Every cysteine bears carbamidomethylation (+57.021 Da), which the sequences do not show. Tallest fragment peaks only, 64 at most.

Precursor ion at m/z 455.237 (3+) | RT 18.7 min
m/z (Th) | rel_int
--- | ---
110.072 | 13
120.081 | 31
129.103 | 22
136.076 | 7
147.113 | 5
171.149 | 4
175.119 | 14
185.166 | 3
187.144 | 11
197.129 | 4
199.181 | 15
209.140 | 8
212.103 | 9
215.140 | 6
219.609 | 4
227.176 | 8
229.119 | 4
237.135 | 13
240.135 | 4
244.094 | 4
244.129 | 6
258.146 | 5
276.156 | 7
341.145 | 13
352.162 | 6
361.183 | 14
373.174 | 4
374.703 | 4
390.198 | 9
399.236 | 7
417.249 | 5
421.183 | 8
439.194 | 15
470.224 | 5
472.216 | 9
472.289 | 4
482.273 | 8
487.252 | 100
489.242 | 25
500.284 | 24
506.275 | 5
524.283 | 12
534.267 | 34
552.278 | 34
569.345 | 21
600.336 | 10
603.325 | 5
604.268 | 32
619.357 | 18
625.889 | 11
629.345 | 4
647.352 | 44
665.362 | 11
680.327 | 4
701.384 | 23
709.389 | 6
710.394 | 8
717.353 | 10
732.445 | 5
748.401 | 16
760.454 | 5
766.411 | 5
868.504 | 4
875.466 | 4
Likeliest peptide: RLETFLDQGER (near certain)
Monoisotopic mass: 1362.6892 Da
Backbone bonds with an ion: 7 of 10
Taxon: Vibrio cholerae
Precursor neutral mass: 1362.689 Da
Residues whose order the peaks leave open: R1-E3, G9-E10
Peak annotations: F immonium = 120.081; y1 = 175.119; y3 = 361.183; b3 = 399.236; y4-NH3 = 472.216; a4 = 472.289; b4-H2O = 482.273; y4 = 489.242; b4 = 500.284; y5 = 604.268; a5 = 619.357; b5-H2O = 629.345; b5 = 647.352; y6 = 717.353; b7 = 875.466
Probable second peptide in the scan: HVDSLITIPNEK (3+), giving y1 = 147.113; b2 = 237.135; y2 = 276.156; b3 = 352.162; y3 = 390.198; b4 = 439.194; y4 = 487.252; b5 = 552.278; y5 = 600.336; b6 = 665.362; y6 = 701.384; b7 = 766.411

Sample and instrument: The specimen is from Vibrio cholerae O1 biovar El Tor str. N16961. Cells lysed by French Press, membranes pelleted by ultracentrifugation, SDS-PAGE gel cut into 10 bands, in-gel trypsin digestion, nanoLC-MS/MS on Orbitrap Fusion Lumos, data-dependent acquisition. Conditions of this sample: strain: N16961; material: membrane fraction; fraction: gel band 10. Proteins were cut into peptides with trypsin. Tandem mass spectra were obtained on Orbitrap Fusion Lumos.